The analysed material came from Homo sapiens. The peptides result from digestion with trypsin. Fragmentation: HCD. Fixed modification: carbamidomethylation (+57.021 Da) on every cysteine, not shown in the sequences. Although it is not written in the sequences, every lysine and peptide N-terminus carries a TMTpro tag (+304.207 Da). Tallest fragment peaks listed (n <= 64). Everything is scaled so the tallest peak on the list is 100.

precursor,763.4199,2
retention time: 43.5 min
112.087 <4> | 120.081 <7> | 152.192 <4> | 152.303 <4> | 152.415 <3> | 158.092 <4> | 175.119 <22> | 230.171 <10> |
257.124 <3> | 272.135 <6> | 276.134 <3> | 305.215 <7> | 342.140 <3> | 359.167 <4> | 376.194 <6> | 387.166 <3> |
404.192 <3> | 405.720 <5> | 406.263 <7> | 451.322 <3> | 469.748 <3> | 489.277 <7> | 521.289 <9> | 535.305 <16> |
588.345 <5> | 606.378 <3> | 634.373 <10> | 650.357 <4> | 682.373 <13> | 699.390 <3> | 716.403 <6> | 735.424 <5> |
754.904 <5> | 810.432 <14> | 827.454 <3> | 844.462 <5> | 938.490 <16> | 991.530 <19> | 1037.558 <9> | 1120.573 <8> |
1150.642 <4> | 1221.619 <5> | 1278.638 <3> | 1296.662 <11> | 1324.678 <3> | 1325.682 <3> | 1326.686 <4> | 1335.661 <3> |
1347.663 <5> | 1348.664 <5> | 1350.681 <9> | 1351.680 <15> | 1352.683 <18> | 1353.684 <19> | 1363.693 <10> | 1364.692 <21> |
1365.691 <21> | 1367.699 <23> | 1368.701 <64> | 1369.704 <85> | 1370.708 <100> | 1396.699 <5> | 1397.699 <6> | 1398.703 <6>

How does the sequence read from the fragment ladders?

The precursor ion at m/z 763.4199 carries charge 2+, so its neutral mass is 1524.825 Da.

We read the y series from the C-terminus, starting from water plus a proton (19.018):
y1 175.119: +156.101 = R
y3 376.194: +201.075 = a mass that would fit N + S
y4 489.277: +113.083 = L/I
y5 588.345: +99.068 = V
y6 716.403: +128.058 = Q
y7 844.462: +128.059 = Q
y8 991.530: +147.068 = F
y9 1120.573: +129.043 = E
From the final y ion to the whole peptide (MH+): 405.26 = T with the terminal +304.21

b-ion series, N-terminus onward, starting at 1.007 (a proton):
b1 406.263: +405.256 = T with the terminal +304.21
b2 535.305: +129.042 = E
b3 682.373: +147.068 = F
b4 810.432: +128.059 = Q
b5 938.490: +128.058 = Q
b6 1037.558: +99.068 = V
b7 1150.642: +113.084 = L/I
From the final b ion to the full peptide (MH+, water subtracted): 357.18 = a gap, left open

From these steps alone: TEFQQVL{201.075}R. L = Leu or Ile.

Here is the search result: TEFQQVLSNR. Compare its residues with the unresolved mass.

Gap 201.075 -> SN (201.075)
Its calculated mass is 1524.822 Da, and the precursor gives 1524.825.

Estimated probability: 0.99
Ion assignments: y1 (175.119); y3 (376.194); y4 (489.277); y5 (588.345); y6 (716.403); y7 (844.462); y8 (991.530); y9 (1120.573); b1 (406.263); b2 (535.305); b3 (682.373); b4 (810.432); b5 (938.490); b6 (1037.558); b7 (1150.642); y1-NH3 (158.092); y2-NH3 (272.135); y3-NH3 (359.167); precursor-NH3++ (754.904); int(FQQ) (404.192); immonium R-NH3 (112.087); immonium F (120.081); intact tag (305.215)